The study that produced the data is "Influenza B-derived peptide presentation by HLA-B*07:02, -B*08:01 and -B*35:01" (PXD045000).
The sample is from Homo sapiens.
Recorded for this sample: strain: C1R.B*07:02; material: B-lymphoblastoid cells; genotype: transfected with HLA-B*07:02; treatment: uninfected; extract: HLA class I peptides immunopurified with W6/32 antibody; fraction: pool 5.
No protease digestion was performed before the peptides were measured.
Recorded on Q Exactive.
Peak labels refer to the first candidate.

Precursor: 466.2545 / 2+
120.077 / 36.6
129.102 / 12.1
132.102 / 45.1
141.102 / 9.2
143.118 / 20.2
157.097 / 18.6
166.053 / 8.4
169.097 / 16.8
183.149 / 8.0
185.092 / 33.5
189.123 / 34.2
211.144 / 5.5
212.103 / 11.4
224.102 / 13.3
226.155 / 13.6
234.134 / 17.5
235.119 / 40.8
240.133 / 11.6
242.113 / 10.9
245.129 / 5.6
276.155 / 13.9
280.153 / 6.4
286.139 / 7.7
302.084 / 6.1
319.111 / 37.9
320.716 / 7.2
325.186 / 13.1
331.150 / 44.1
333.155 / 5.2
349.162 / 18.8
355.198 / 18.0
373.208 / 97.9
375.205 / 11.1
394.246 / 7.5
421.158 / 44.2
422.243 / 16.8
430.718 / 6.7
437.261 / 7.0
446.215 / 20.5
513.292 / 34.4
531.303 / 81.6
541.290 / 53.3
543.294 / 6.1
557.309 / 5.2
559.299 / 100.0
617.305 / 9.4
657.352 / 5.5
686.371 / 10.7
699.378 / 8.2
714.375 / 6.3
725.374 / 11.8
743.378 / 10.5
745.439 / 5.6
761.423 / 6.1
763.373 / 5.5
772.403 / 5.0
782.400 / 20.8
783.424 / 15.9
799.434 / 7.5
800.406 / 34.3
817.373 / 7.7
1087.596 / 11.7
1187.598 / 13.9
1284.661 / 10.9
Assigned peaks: y1 (132.102) | y2 (189.123) | y3 (276.155) | y4 (373.208) | b2 (235.119) | b3 (349.162) | b4 (446.215) | b5 (559.299) | b5^2 (280.153) | b7 (743.378) | b8 (800.406) | y4-H2O (355.198) | b3-H2O (331.150) | b5-H2O (541.290) | b7-H2O (725.374) | b8-H2O (782.400) | a5 (531.303) | internal-PS-CO (157.097) | internal-PI-CO (183.149) | internal-PS (185.092) | internal-PI (211.144) | internal-PN (212.103) | internal-PSG-H2O (224.102) | internal-PSG (242.113) | internal-NPI (325.186)
Possible identities: {"HPNPIPSGL": 0.99}
Modifications: none; Molecular formula: C42H66N12O12; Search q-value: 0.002; From protein: CCR4-NOT transcription complex subunit 4 (CNOT4, O95628); Organism: Homo sapiens; Order not fixed by the main ion series: H1-P2